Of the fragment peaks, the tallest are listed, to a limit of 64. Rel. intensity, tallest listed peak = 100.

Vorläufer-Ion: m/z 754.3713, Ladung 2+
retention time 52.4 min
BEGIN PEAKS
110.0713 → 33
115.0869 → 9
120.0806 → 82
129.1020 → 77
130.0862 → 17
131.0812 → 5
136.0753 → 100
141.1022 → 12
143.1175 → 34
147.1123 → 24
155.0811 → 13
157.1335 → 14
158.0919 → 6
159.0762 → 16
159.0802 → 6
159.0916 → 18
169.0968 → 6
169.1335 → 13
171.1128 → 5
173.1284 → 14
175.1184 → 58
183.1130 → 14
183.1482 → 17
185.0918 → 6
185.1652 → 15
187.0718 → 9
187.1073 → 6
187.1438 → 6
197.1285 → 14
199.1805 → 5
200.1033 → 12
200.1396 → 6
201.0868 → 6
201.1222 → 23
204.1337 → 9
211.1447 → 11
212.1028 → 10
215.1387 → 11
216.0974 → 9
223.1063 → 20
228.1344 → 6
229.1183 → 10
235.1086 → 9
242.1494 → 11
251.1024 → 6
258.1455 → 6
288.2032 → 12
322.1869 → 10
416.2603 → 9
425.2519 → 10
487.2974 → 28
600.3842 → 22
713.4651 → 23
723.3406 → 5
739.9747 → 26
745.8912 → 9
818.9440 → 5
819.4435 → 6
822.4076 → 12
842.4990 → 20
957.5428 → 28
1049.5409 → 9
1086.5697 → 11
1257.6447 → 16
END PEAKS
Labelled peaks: 136.08 is immonium Y; 175.12 is y1; 957.54 is y8; 487.30 is y4; 713.47 is y6; 600.38 is y5; 223.11 is a2; 842.50 is y7; 1257.64 is y11; 288.20 is y2; 1086.57 is y9; 416.26 is y3; 251.10 is b2; 158.09 is y1-NH3
Candidate sequences:
1. YSGNEDELLAQLR	firm, 99%
PTMs: none; Elemental formula: C64H102N18O24; Theoretical neutral mass: 1506.7314 Da; Share of listed intensity explained: 33%; Backbone bonds with an ion: 10 of 12; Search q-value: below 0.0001; Measured neutral mass: 1506.728 Da; Residues the ladder does not order: Y1-S2, G3-N4

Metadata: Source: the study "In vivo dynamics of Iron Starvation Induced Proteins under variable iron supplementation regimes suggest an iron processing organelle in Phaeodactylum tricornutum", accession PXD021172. This one is from Phaeodactylum tricornutum. Sample details: material: cells. Enzyme used for proteolysis: trypsin. Instrument for these spectra: Q Exactive Plus.